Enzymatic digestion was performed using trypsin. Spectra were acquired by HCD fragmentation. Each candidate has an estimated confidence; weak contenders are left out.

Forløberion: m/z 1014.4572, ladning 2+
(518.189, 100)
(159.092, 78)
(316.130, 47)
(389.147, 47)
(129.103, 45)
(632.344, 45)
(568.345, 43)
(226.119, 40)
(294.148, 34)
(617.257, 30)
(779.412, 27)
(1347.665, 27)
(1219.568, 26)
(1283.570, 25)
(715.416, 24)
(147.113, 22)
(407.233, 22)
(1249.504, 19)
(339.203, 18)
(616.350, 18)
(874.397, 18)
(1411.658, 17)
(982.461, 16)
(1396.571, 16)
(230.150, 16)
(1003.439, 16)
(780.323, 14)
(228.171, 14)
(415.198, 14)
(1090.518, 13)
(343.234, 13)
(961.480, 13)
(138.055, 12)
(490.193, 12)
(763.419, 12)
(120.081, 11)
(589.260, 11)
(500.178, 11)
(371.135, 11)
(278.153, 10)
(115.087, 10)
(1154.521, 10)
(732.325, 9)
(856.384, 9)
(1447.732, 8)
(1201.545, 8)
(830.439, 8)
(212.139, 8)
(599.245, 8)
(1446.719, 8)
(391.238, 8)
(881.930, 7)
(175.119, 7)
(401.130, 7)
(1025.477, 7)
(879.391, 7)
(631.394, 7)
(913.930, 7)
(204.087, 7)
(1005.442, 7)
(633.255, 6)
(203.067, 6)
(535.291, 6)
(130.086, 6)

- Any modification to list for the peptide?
  Reportable modification: yes; oxidation on M15.

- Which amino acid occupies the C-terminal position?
  K (lysine).

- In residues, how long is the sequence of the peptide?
  A total of 16 residues.

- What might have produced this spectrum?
  SDWEVKEEMDFPQLM(+15.99)K (very strong)

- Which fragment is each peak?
  120.081,immonium F
129.103,y(1)-H2O
130.086,y(1)-NH3
147.113,y(1)
159.092,immonium W
203.067,b(2)
226.119,int PQ
228.171,int VK
230.150,y(2)-CH4SO
294.148,y(2)
316.130,int WE
339.203,int PQL
343.234,y(3)-CH4SO
371.135,b(3)-H2O
389.147,b(3)
407.233,y(3)
415.198,int WEV
490.193,a(4)
500.178,b(4)-H2O
518.189,b(4)
535.291,y(4)
568.345,y(5)-CH4SO
589.260,a(5)
599.245,b(5)-H2O
617.257,b(5)
632.344,y(5)
715.416,y(6)-CH4SO
779.412,y(6)
830.439,y(7)-CH4SO
856.384,b(7)-H2O
874.397,b(7)
961.480,y(8)-CH4SO
982.461,precursor-CH4SO^2+
1003.439,b(8)
1025.477,y(8)
1090.518,y(9)-CH4SO
1154.521,y(9)
1219.568,y(10)-CH4SO
1249.504,b(10)
1283.570,y(10)
1347.665,y(11)-CH4SO
1396.571,b(11)
1411.658,y(11)

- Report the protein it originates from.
  Eukaryotic translation initiation factor 3 subunit D (EIF3D, O15371, Homo sapiens), residues 166 to 181.